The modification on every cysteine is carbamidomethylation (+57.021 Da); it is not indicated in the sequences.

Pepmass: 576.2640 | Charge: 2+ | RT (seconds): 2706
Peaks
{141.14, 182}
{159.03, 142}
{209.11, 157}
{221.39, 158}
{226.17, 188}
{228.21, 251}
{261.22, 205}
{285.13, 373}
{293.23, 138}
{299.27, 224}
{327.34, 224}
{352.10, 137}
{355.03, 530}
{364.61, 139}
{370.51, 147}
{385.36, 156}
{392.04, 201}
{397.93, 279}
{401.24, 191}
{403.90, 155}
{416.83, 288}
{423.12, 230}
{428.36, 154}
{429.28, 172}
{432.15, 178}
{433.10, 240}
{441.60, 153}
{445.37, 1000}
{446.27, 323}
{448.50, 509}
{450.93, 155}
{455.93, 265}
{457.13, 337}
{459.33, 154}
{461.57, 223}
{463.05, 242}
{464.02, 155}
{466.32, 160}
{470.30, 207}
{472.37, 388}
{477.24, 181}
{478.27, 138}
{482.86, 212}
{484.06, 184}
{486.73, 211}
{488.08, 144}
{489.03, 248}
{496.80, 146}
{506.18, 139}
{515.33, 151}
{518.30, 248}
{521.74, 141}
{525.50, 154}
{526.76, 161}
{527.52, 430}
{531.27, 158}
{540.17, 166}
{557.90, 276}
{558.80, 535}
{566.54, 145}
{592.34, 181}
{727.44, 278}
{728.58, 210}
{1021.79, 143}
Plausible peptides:
#1 TGS[Phospho]VDTLHNK (fair, 80%)
#2 T[Phospho]GSVDTLHNK (speculative, 10%)
#3 TGSVDT[Phospho]LHNK (speculative, 5%)
The fragments leave the site open.
Protein: Mediator of RNA polymerase II transcription subunit 13 (SSN2, P38931)
Position in protein: 448-457
Taxon: Saccharomyces cerevisiae
Interpreted peaks for the first candidate:
  141.14 b2-H2O
  159.03 b2
  228.21 b3-H3PO4
  261.22 y2
  448.50 y8-H3PO4++
  527.52 parent-H3PO4++
  540.17 b5
  727.44 y6

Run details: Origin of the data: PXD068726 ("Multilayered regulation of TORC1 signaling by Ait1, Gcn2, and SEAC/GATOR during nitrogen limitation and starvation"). Sample source (organism): Saccharomyces cerevisiae. Digestion was done with trypsin. Note that the instrument was Orbitrap Fusion Lumos. Fragments were measured at unit resolution, so match them within 0.5 m/z.